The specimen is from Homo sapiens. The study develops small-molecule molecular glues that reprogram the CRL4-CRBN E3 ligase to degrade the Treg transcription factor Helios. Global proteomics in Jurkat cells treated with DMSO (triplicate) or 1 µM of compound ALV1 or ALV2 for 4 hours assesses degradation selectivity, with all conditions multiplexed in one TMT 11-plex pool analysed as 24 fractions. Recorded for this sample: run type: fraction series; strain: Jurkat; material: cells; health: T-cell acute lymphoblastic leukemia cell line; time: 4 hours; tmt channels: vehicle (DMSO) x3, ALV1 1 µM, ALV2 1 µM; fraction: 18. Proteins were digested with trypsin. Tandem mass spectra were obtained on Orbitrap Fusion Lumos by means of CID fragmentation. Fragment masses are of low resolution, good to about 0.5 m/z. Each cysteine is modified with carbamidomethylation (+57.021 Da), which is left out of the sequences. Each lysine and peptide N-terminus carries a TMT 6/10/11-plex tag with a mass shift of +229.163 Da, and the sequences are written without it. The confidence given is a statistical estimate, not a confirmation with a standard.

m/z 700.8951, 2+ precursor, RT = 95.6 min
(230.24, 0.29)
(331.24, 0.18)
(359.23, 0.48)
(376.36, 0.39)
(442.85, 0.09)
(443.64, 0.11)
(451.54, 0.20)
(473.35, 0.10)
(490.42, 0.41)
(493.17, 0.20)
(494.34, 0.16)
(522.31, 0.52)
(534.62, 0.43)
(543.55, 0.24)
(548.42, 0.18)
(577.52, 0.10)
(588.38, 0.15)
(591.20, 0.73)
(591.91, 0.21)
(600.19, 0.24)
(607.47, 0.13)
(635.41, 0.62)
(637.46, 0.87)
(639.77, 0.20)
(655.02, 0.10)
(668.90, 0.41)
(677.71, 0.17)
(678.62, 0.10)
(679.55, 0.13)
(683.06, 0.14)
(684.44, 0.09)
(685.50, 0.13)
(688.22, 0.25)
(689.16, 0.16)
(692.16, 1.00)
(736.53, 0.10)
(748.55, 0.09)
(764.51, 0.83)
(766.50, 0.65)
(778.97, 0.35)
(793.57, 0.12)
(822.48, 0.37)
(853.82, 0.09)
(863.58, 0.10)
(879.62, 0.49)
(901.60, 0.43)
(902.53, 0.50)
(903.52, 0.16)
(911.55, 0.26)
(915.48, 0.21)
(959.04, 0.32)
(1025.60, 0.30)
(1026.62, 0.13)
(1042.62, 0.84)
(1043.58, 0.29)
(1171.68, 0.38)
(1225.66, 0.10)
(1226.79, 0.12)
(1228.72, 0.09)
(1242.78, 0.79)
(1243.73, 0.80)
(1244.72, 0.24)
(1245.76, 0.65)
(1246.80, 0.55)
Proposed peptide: EYLEFNK
Assignment confidence: 0.99
Molecular formula: C60[13C]8H103N11[15N]2O18 | Precursor error: +0.2 ppm | Bond coverage: 6 of 6 | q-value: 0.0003 | Neutral mass: 1399.776 Da
Peak assignments: 376.36 -> y1, 490.42 -> y2, 637.46 -> y3, 766.50 -> y4, 879.62 -> y5, 1042.62 -> y6, 359.23 -> b1, 522.31 -> b2, 635.41 -> b3, 764.51 -> b4, 911.55 -> b5, 1025.60 -> b6, 473.35 -> y2-NH3, 331.24 -> a1, 607.47 -> a3, 692.16 -> parent-H2O++, 1026.62 -> b6 iso1, 1043.58 -> y6 iso1